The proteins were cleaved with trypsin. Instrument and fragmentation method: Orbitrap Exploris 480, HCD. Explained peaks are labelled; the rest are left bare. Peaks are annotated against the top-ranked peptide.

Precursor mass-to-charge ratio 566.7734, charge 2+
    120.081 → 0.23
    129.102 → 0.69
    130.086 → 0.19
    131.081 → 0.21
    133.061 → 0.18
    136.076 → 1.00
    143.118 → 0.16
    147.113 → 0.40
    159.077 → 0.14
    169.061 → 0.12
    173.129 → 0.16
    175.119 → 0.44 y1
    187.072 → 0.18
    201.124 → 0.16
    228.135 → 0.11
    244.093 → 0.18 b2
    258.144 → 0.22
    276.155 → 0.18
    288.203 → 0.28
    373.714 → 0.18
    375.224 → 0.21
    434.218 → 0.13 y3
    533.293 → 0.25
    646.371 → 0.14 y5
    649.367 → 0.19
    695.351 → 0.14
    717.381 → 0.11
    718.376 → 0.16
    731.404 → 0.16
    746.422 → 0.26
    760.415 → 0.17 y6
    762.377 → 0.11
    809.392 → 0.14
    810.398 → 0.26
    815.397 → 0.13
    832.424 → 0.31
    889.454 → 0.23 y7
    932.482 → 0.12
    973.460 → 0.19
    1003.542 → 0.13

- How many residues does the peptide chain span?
  Residues: 9.

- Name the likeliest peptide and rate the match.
  DQENLVVC[+57.0215]R
Match confidence: very strong
Runners-up: n/a

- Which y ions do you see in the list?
  y1, y3, y5, y6 and y7.

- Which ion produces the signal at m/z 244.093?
  The peak at m/z 244.093 belongs to b2, i.e. the first 2 residues (DQ), charge 1+.

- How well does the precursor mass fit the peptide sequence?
  theoretical_mz=566.7744; error=-1.8 ppm.

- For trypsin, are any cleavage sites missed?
  No, none.